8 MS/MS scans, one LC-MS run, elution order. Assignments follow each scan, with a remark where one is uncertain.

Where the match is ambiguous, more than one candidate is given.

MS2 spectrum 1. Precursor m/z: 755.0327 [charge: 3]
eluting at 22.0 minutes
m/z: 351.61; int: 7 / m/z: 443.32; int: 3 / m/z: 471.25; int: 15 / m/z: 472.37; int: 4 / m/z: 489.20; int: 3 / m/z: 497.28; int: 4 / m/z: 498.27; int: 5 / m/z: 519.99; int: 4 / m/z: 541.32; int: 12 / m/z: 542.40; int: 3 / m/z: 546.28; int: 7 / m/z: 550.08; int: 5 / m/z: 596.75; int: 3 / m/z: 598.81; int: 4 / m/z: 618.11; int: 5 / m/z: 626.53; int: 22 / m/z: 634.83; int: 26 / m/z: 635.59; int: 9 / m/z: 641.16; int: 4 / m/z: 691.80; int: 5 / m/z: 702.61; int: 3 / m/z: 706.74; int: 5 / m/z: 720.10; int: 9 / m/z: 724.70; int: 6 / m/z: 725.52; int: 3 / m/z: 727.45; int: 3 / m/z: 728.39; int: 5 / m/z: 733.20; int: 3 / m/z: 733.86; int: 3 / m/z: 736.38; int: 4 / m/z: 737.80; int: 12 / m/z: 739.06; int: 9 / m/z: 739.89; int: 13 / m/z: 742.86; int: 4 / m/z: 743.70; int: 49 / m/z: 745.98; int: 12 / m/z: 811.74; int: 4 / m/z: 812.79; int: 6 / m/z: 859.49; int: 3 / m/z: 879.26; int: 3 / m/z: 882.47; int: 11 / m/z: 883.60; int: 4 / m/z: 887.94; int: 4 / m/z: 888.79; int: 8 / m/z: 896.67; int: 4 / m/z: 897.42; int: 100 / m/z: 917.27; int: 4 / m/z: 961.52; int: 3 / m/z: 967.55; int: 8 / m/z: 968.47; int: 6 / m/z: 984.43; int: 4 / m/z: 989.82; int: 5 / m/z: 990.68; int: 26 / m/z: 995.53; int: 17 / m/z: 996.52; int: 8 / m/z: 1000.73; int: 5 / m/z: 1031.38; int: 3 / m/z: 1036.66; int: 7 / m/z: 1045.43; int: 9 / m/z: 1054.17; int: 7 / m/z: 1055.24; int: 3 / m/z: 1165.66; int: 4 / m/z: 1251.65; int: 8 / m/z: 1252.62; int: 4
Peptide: GARGEP(+15.99)GPSGLP(+15.99)GPP(+15.99)GERGGP(+15.99)GSR (leaning); alternatively GARGEP(+15.99)GPSGLP(+15.99)GP(+15.99)PGERGGP(+15.99)GSR (doubtful)
The doubt is over which residue is modified.
Fragment annotation (best match):
897.42	y19(2+)
634.83	y13(2+)
995.53	b11
471.25	b5
882.47	b10
720.10	y15(2+)
1045.43	b23(2+)
967.55	a11
1251.65	y13-NH3
996.52	b11 M+1
546.28	y6
498.27	b11(2+)
472.37	b5 M+1
1252.62	y13-NH3 M+1
883.60	b10 M+1
1165.66	b13
961.52	y20(2+)
859.49	b18(2+)
489.20	y5

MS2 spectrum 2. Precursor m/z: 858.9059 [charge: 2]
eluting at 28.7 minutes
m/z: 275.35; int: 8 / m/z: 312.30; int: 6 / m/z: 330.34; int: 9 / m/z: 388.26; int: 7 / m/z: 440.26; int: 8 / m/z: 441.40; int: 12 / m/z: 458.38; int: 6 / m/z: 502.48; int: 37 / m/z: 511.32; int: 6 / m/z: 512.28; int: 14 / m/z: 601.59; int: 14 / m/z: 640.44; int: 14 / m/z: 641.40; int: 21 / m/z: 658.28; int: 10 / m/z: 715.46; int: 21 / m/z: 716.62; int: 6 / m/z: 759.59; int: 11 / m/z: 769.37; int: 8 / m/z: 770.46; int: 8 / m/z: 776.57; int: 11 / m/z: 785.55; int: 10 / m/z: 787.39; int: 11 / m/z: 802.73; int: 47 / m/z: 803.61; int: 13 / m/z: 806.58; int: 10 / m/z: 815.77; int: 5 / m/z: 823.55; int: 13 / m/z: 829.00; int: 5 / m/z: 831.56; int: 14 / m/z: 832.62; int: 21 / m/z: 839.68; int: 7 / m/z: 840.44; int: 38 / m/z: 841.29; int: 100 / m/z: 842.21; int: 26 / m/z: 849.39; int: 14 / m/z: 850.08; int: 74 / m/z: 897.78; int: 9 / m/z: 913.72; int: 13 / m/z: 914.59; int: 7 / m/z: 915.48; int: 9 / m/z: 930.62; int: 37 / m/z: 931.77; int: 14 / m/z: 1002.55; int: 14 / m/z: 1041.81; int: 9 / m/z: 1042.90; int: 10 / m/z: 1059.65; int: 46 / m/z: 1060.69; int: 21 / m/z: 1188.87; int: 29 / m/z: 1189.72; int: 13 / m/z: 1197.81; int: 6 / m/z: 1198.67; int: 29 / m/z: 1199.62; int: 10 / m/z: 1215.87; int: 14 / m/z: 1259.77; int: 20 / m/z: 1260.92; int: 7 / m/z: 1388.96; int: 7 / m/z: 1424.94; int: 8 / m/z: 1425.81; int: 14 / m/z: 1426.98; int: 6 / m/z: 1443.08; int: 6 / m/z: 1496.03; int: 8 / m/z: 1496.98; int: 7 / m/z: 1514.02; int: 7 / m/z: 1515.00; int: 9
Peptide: none found

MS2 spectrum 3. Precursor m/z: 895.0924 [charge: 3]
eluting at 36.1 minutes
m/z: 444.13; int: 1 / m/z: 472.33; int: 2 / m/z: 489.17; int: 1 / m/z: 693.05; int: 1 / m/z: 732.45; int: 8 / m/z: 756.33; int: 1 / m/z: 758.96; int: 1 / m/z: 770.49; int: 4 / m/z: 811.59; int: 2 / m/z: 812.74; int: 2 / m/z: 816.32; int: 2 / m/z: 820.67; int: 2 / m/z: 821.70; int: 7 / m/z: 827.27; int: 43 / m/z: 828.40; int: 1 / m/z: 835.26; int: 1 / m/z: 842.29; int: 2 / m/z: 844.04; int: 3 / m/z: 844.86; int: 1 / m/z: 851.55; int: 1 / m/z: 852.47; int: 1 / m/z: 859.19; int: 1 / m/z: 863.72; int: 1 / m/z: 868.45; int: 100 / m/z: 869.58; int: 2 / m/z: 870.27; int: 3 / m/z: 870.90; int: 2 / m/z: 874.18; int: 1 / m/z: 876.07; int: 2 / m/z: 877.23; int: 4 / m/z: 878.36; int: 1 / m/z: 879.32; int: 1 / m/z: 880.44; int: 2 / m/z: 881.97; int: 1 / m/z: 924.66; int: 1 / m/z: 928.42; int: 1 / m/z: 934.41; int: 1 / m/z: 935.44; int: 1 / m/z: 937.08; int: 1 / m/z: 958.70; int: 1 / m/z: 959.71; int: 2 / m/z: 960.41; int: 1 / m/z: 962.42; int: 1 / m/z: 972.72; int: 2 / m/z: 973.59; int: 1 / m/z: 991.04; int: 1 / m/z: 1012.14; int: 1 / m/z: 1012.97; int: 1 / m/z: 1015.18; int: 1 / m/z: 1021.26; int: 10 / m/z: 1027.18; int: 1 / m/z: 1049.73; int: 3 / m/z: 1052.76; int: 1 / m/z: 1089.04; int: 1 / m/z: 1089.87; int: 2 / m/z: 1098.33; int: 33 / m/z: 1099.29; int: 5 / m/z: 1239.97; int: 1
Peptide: GFP(+15.99)GNPGPP(+15.99)GSP(+15.99)GAAGHQGAIGSP(+15.99)GPAGPR (doubtful); alternatively GFP(+15.99)GNP(+15.99)GPPGSP(+15.99)GAAGHQGAIGSP(+15.99)GPAGPR (doubtful)
The doubt is over which residue is modified.
Fragment annotation (best match):
827.27	y28(3+)
1098.33	y25(2+)
1021.26	y23(2+)
732.45	y25(3+)
770.49	y26(3+)
1049.73	y24(2+)
844.04	y19(2+)
811.59	y9

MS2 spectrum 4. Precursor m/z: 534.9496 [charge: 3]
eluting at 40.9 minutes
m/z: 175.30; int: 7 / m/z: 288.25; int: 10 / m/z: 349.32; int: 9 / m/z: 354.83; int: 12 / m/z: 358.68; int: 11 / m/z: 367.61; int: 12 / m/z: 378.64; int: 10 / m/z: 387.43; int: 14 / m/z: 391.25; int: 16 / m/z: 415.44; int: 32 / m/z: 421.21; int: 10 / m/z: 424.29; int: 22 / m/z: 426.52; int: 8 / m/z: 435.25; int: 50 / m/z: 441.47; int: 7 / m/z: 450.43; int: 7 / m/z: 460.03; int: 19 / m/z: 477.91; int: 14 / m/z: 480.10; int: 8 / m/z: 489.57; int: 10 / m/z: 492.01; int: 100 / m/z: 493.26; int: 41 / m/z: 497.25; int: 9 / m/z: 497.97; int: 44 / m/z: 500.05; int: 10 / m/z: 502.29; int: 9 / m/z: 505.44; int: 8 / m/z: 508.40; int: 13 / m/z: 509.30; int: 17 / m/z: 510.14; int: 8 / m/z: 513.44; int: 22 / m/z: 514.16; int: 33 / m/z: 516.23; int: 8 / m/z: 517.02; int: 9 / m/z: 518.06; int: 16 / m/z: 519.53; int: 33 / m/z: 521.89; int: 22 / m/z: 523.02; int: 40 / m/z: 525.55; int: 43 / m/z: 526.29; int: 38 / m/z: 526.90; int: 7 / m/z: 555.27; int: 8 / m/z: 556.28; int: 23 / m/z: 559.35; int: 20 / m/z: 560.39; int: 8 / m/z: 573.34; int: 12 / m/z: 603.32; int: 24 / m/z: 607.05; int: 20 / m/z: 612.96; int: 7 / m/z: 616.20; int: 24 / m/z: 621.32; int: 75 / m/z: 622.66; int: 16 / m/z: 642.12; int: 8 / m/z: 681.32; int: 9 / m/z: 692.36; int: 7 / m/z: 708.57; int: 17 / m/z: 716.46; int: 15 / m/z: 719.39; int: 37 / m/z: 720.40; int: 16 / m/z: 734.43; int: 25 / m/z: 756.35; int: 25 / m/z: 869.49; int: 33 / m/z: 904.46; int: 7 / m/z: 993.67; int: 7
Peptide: KLAEQE(+57.02)LIETSER (doubtful); alternatively KLAE(+57.02)QELIETSER (doubtful); alternatively K(+57.02)LAEQELIETSER (doubtful); alternatively (+57.02)-KLAEQELIETSER (doubtful)
The doubt is over which residue is modified.
Fragment annotation (best match):
492.01	b8(2+)
621.32	y5
435.25	b7(2+)
869.49	b7
756.35	b6
734.43	y6
603.32	y5-H2O
556.28	b9(2+)
424.29	y7(2+) or b4-H2O
607.05	b10(2+)
391.25	y3
508.40	y8-H2O(2+)
367.61	y6(2+)
378.64	b6(2+)
681.32	y11(2+)
175.30	y1

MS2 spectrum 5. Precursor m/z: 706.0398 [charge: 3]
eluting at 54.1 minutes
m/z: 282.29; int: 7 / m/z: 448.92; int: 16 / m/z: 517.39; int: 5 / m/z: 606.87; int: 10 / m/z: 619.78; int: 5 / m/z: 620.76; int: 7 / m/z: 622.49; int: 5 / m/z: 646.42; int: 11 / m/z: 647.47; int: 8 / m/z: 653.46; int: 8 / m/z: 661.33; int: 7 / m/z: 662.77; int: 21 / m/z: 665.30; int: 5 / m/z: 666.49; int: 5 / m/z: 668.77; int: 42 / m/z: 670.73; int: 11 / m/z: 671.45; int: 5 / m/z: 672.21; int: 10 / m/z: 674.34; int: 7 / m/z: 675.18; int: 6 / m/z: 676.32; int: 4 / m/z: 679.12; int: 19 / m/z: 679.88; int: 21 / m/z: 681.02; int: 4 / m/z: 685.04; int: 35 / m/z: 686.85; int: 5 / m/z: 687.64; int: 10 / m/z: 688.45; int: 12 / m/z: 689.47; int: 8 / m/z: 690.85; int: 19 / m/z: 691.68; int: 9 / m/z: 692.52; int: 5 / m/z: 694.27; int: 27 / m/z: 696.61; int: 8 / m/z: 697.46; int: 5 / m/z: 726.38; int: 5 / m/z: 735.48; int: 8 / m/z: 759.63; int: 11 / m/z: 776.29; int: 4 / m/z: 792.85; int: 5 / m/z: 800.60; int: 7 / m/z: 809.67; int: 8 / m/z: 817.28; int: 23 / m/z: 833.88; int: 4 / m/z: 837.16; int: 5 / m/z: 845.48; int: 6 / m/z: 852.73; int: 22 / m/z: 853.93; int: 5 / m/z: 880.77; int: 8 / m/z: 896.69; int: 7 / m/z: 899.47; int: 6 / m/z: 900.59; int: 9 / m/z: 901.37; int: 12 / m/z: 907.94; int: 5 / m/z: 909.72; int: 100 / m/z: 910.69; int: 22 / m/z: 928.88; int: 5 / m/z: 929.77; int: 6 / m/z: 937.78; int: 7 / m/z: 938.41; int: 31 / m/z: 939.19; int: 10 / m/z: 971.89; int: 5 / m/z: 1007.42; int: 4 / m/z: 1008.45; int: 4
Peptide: IK(+57.02)NAYEESLDHLETLKR (tentative); alternatively (+57.02)-IKNAYEESLDHLETLKR (doubtful)
The doubt is over which residue is modified.
Fragment annotation (best match):
909.72	y15(2+)
668.77	y16(3+)
817.28	y13(2+)
852.73	y14(2+)
679.12	b11(2+)
448.92	y7(2+)
759.63	y6
646.42	y5
900.59	y15-H2O(2+)
735.48	y12(2+)
800.60	b13(2+)
896.69	y7
517.39	y4
776.29	b6

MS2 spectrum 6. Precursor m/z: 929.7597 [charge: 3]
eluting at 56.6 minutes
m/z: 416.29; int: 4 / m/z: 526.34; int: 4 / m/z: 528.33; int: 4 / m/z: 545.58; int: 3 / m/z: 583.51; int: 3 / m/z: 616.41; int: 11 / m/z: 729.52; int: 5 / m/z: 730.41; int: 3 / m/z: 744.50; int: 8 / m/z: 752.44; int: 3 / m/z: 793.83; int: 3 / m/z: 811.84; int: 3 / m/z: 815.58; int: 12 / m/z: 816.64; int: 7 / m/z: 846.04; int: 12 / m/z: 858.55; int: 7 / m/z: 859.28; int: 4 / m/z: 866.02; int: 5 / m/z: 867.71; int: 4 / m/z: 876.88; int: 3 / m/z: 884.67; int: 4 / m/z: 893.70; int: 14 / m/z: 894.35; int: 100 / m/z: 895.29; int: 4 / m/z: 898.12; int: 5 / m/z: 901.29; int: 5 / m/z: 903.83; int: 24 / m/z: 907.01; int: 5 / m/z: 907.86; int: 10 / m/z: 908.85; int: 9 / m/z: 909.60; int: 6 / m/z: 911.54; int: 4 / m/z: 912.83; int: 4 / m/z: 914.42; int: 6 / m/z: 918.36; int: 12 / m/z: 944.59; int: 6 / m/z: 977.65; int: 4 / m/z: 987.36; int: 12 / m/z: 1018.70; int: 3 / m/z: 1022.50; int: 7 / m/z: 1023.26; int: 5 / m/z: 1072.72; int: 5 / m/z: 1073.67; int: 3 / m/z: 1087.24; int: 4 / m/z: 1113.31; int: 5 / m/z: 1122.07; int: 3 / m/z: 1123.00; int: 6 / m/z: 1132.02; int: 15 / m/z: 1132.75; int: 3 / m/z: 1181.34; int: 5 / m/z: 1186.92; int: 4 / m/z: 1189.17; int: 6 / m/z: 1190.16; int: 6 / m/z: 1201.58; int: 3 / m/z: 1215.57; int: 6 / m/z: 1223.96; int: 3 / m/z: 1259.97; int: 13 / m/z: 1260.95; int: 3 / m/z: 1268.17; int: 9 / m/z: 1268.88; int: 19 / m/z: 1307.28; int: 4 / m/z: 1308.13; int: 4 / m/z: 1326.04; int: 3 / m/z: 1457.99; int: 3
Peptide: HDC(+57.02)DLLREQYEEE(-18.01)QESKAELQR (doubtful); alternatively HDC(+57.02)DLLREQYEE(-18.01)EQESKAELQR (doubtful); alternatively HDC(+57.02)DLLREQYEEEQES(-18.01)KAELQR (doubtful); alternatively HDC(+57.02)DLLREQYEEEQE(-18.01)SKAELQR (doubtful)
The doubt is over which residue is modified.
Fragment annotation (best match):
846.04	y20(3+)
616.41	y5
1268.17	y20(2+)
744.50	y6
914.42	b14(2+)
729.52	y12(2+)
1307.28	b21(2+)

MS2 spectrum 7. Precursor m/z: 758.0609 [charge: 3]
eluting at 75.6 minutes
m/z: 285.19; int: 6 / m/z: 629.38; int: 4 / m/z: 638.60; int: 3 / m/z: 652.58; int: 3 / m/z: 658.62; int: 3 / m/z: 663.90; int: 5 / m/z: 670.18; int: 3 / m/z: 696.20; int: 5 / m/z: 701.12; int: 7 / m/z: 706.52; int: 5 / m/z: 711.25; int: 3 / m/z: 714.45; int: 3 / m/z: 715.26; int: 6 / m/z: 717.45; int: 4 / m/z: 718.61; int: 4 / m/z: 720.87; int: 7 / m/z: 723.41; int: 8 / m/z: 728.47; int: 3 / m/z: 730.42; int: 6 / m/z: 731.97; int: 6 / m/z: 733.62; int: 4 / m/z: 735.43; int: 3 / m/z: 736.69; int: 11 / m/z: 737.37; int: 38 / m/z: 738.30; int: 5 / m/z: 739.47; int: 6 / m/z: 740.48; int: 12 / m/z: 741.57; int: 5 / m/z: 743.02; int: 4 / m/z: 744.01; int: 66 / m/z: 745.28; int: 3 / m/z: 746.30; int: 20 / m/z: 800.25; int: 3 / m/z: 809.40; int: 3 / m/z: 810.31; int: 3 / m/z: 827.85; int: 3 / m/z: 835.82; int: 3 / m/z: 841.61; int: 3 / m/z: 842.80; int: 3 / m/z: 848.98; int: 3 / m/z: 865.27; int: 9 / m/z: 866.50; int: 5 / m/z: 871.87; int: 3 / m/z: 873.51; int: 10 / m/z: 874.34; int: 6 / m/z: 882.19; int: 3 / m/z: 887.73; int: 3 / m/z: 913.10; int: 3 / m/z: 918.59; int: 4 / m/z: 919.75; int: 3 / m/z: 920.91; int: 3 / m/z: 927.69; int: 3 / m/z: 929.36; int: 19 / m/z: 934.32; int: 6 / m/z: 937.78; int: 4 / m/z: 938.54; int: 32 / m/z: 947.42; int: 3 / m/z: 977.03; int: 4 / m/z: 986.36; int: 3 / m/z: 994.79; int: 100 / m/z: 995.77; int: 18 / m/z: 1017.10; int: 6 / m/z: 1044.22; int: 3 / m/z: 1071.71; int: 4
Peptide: IK(+43.01)LEQQVDDLEGSLEQEKK (leaning); alternatively (+43.01)-IKLEQQVDDLEGSLEQEKK (doubtful)
The doubt is over which residue is modified.
Fragment annotation (best match):
994.79	y17(2+)
929.36	y16-H2O(2+) or y16-NH3(2+)
736.69	y13-H2O(2+) or y13-NH3(2+)
873.51	y15(2+)
865.27	y15-NH3(2+) or b7-NH3
285.19	b2
918.59	y8
809.40	y14(2+)
919.75	y8 M+1

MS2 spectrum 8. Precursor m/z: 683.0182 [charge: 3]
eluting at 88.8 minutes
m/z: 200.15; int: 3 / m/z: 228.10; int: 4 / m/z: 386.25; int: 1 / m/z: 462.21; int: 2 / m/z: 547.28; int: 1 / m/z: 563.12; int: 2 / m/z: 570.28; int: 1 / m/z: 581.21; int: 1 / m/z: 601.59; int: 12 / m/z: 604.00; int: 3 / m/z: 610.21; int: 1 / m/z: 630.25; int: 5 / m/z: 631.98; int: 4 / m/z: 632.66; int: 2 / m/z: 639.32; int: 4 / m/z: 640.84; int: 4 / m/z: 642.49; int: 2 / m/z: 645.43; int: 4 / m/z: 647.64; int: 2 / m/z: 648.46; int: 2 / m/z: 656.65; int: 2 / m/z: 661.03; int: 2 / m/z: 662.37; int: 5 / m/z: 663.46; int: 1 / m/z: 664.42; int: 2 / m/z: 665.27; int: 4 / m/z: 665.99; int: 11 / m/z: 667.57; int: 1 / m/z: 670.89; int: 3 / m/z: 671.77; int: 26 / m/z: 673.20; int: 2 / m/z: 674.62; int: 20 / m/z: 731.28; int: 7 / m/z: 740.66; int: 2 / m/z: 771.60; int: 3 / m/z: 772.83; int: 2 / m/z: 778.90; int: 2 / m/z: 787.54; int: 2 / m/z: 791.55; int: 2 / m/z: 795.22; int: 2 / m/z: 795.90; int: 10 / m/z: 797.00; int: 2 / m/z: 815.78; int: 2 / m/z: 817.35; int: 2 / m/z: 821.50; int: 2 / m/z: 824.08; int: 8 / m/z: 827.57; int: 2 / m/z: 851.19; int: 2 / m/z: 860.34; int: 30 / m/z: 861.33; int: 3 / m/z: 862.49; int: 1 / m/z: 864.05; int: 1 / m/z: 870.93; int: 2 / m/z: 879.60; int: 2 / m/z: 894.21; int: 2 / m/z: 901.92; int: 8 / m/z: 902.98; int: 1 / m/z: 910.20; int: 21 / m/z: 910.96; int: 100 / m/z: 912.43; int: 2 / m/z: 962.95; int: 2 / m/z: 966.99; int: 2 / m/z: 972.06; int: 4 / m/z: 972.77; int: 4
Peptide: NLTEEMAGLDE(+57.02)NIAKLTK (doubtful); alternatively NLTEEMAGLD(+57.02)ENIAKLTK (doubtful); alternatively NLTEEMAGLDENIAK(+57.02)LTK (doubtful); alternatively NLTEEM(+57.02)AGLDENIAKLTK (doubtful)
The doubt is over which residue is modified.
Fragment annotation (best match):
860.34	y15(2+)
910.20	y16(2+)
601.59	y10(2+)
795.90	y14(2+)
665.27	y12(2+)
228.10	b2
200.15	a2
787.54	y7
966.99	y17(2+)

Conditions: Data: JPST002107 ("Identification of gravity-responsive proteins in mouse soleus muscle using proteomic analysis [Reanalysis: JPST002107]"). This sample is of Mus musculus origin. Proteomic study of mouse soleus muscle under altered gravity (spaceflight, hypergravity and hindlimb unloading) to find gravity-responsive proteins linked to muscle and bone loss. Muscles from male C57BL/6J mice were analysed against matched controls, and soluble and insoluble protein fractions appear to have been measured separately. Sample conditions: strain: C57BL/6J; material: soleus muscle; treatment: hindlimb unloading. Digestion: trypsin. Tandem mass spectra were obtained on LTQ Orbitrap Elite. Fragment masses are of low resolution, good to about 0.5 m/z.